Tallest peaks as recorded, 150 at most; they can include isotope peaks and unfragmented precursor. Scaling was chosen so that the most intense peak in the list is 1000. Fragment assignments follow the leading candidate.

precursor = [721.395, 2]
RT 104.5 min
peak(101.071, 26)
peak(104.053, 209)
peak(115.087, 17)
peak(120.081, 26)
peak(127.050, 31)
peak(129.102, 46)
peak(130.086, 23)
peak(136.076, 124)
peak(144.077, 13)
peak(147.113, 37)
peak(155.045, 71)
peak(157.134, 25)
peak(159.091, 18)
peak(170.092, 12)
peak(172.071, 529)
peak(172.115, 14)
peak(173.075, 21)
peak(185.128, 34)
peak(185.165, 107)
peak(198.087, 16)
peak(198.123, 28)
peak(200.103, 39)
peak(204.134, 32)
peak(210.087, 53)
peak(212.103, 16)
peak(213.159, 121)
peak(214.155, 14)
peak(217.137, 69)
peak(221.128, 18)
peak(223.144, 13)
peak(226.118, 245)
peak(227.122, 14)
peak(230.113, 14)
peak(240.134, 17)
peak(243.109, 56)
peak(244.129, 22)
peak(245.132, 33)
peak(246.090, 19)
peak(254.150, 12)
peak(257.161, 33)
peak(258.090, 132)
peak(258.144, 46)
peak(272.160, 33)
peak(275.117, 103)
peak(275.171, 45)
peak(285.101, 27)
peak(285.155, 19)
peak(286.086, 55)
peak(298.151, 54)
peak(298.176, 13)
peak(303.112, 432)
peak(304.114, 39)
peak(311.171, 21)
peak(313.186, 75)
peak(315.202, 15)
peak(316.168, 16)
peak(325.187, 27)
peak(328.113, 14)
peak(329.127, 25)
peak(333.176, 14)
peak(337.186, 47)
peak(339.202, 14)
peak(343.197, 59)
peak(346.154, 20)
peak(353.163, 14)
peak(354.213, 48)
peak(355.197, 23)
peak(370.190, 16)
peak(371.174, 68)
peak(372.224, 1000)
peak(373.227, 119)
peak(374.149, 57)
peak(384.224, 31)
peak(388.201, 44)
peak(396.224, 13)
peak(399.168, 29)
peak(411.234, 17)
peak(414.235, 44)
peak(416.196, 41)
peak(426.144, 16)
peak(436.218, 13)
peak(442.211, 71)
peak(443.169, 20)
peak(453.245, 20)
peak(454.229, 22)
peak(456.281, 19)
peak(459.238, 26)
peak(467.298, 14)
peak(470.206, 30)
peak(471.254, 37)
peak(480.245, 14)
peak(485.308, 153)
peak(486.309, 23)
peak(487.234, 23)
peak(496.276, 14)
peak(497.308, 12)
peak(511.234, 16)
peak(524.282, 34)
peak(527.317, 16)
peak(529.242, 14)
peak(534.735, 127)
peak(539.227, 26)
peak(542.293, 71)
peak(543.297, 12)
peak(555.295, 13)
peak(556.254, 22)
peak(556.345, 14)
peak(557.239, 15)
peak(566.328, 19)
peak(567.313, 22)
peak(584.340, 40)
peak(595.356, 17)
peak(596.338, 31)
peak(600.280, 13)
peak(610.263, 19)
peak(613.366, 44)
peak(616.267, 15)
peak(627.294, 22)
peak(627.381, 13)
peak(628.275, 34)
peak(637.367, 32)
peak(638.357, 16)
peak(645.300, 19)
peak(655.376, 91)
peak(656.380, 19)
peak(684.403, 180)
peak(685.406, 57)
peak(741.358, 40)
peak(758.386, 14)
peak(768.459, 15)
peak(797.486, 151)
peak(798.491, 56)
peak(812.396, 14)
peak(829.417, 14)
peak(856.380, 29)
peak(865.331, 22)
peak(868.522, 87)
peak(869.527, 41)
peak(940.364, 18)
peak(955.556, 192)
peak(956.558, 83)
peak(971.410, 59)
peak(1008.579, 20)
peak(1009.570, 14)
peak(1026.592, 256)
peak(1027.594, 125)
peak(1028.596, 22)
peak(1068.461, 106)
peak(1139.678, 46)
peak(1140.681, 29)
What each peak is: [(147.113, "y1 +K"), (275.171, "y2 +Q"), (372.224, "y3 +P"), (485.308, "y4 +I"), (613.366, "y5 +Q"), (684.403, "y6 +A"), (797.486, "y7 +L"), (868.522, "y8 +A"), (955.556, "y9 +S"), (1026.592, "y10 +A"), (1139.678, "y11 +I"), (172.071, "b2 +GN"), (303.112, "b3 +M"), (416.196, "b4 +I"), (487.234, "b5 +A"), (645.300, "b7 +SA"), (758.386, "b8 +L"), (829.417, "b9 +A"), (129.102, "y1-18"), (130.086, "y1-17"), (257.161, "y2-18"), (258.144, "y2-17"), (354.213, "y3-18"), (355.197, "y3-17"), (467.298, "y4-18"), (596.338, "y5-17"), (1008.579, "y10-18"), (1009.570, "y10-17"), (155.045, "b2-17"), (285.101, "b3-18"), (286.086, "b3-17"), (399.168, "b4-17"), (470.206, "b5-17"), (556.254, "b6-18"), (557.239, "b6-17"), (627.294, "b7-18"), (628.275, "b7-17"), (741.358, "b8-17"), (812.396, "b9-17"), (144.077, "a2"), (275.117, "a3"), (388.201, "a4"), (459.238, "a5"), (157.134, "IA-28 internal"), (185.128, "IA internal"), (198.123, "PQ-28 internal"), (200.103, "AQ internal"), (212.103, "ASA-18 internal"), (217.137, "MI-28 internal"), (226.118, "PQ internal"), (230.113, "ASA internal"), (245.132, "MI internal"), (246.090, "NM internal"), (254.150, "IAS-18 internal"), (272.160, "IAS internal"), (313.186, "LAQ internal"), (316.168, "MIA internal"), (339.202, "QIP internal"), (343.197, "IASA internal"), (384.224, "ALAQ internal"), (101.071, "immonium Q"), (104.053, "immonium M"), (173.075, "b2 iso1"), (227.122, "PQ internal iso1"), (304.114, "b3 iso1"), (373.227, "y3 iso1"), (486.309, "y4 iso1"), (685.406, "y6 iso1"), (798.491, "y7 iso1"), (869.527, "y8 iso1"), (956.558, "y9 iso1"), (1027.594, "y10 iso1"), (1028.596, "y10 iso2"), (1140.681, "y11 iso1")]
Top hit: GNMIASALAQIPQK
Posterior probability: 99%
Runners-up: nothing close
Modified residues: none
Matched intensity: 70%
Bond coverage: 12 of 13
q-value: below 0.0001
Measured neutral mass: 1440.775 Da
Stretches of unproven order: G1-N2

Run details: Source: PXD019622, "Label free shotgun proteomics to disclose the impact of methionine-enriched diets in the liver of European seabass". Sample: Dicentrarchus labrax. Enzyme used for proteolysis: trypsin. What were the spectra measured on? Q Exactive.